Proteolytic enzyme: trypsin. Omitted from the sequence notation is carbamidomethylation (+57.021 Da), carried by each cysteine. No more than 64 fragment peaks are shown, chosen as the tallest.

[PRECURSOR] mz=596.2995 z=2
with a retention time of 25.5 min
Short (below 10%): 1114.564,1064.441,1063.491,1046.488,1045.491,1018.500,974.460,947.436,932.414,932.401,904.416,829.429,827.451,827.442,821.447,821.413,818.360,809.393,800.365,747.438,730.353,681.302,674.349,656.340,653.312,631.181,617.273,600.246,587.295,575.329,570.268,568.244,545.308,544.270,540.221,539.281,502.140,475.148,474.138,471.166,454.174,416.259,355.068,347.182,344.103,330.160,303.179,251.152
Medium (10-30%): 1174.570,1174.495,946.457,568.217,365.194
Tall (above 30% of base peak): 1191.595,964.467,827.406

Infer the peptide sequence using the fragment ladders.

Precursor m/z 596.2995, charge 2+, neutral mass 1190.584 Da.

y ions read from the C-terminal end; the starting point is water plus a proton (19.018):
y 617.273: +598.255 = a gap, left open
y 730.353: +113.080 = L/I
y 827.406: +97.053 = P
y 964.467: +137.061 = H
Last y -> MH+ (whole peptide): 227.12 = a gap, perhaps A + R, or L/I + N, or Q + V

b ions: N-terminus first, starting mass one proton (1.007):
b 365.194: +364.187 = a gap, left open
b 575.329: +210.135 = a gap, perhaps L/I + P
b 818.360: +243.031 = Y(+79.97)
b 932.401: +114.041 = N
b 1045.491: +113.090 = L/I
MH+ - H2O - last b ion: 128.09 = K

Together the steps give <gap 227.12>HPLY[Phospho]NLK, with each open stretch written as its mass. Leu and Ile weigh the same, so both are written L.

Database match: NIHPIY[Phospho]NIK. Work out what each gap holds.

NI weighs 227.127, for the gap of 227.12.
Total: 1190.585 Da calculated, 1190.584 Da from the precursor.

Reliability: 99%
Ions assigned: int IH at 251.152, b3-H2O at 347.182, b3 at 365.194, int PIY[Phospho] at 454.174, int IY[Phospho]N at 471.166, y8^2 at 539.281, int PIY[Phospho]N at 568.217, b5 at 575.329, precursor-H2O^2 at 587.295, y4-NH3 at 600.246, y4 at 617.273, int PIY[Phospho]NI at 681.302, y5 at 730.353, b6 at 818.360, y6 at 827.406, b7 at 932.401, y7-NH3 at 947.436, y7 at 964.467, b8 at 1045.491, precursor at 1191.595